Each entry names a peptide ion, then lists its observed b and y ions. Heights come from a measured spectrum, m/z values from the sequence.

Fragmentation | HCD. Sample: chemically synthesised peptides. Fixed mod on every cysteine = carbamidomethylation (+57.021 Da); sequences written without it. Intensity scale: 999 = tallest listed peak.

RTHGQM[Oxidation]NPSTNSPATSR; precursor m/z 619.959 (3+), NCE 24
364.1689 ... 200 [b(6)^2+]
421.1903 ... 999 [b(7)^2+]
469.7167 ... 200 [b(8)^2+]
509.2516 ... 699 [y(10)^2+]
513.2327 ... 599 [b(9)^2+]
531.2885 ... 500 [y(5)]
563.7565 ... 200 [b(10)^2+]
618.3206 ... 300 [y(6)]
620.7780 ... 300 [b(11)^2+]
664.2940 ... 500 [b(12)^2+]
732.3635 ... 500 [y(7)]
833.4112 ... 500 [y(8)]
841.3734 ... 400 [b(7)]
842.3788 ... 100 [b(16)^2+]
920.4432 ... 200 [y(9)]
1017.4960 ... 400 [y(10)]

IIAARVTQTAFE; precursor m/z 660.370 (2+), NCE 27
148.0604 ... 190 [y(1)]
227.1754 ... 230 [b(2)]
295.1288 ... 999 [y(2)]
298.2125 ... 40 [b(3)]
366.1660 ... 40 [y(3)]
427.2664 ... 40 [b(8)^2+]
467.2137 ... 60 [y(4)]
477.7902 ... 220 [b(9)^2+]
513.3087 ... 90 [b(10)^2+]
525.3508 ... 40 [b(5)]
586.8430 ... 20 [b(11)^2+]
595.2722 ... 20 [y(5)]
624.4191 ... 60 [b(6)]
725.4669 ... 90 [b(7)]
853.5254 ... 190 [b(8)]
951.4894 ... 20 [y(8)]
954.5731 ... 140 [b(9)]
1022.5266 ... 40 [y(9)]
1025.6102 ... 949 [b(10)]
1093.5636 ... 290 [y(10)]
1172.6786 ... 90 [b(11)]
1206.6477 ... 20 [y(11)]

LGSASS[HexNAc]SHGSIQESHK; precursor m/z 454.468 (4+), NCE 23
147.1128 ... 70 [y(1)]
171.1128 ... 999 [b(2)]
258.1448 ... 250 [b(3)]
284.1717 ... 60 [y(2)]
314.6561 ... 30 [y(5)^2+]
329.1819 ... 70 [b(4)]
371.2037 ... 140 [y(3)]
443.2249 ... 80 [y(8)^2+]
494.2225 ... 220 [b(9)^2+]
496.2305 ... 20 [y(12)^3+]
500.2463 ... 400 [y(4)]
511.7543 ... 130 [y(9)^2+]
519.9095 ... 20 [y(13)^3+]
555.2703 ... 100 [y(10)^2+]
567.9273 ... 20 [y(15)^3+]
628.3049 ... 140 [y(5)]
700.3260 ... 20 [y(11)^2+]
722.8312 ... 120 [b(13)^2+]
743.8420 ... 60 [y(12)^2+]
828.4210 ... 60 [y(7)]
885.4424 ... 160 [y(8)]
1022.5014 ... 20 [y(9)]

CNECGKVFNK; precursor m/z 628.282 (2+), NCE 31
147.1128 ... 579 [y(1)]
261.1557 ... 969 [y(2)]
275.0808 ... 999 [b(2)]
404.1234 ... 809 [b(3)]
408.2242 ... 959 [y(3)]
507.2926 ... 639 [y(4)]
548.2662 ... 210 [y(9)^2+]
564.1541 ... 130 [b(4)]
621.1755 ... 120 [b(5)]
692.4090 ... 579 [y(6)]
749.2705 ... 230 [b(6)]
848.3389 ... 539 [b(7)]
852.4396 ... 789 [y(7)]
981.4822 ... 879 [y(8)]
995.4073 ... 410 [b(8)]
1095.5251 ... 120 [y(9)]
1109.4503 ... 210 [b(9)]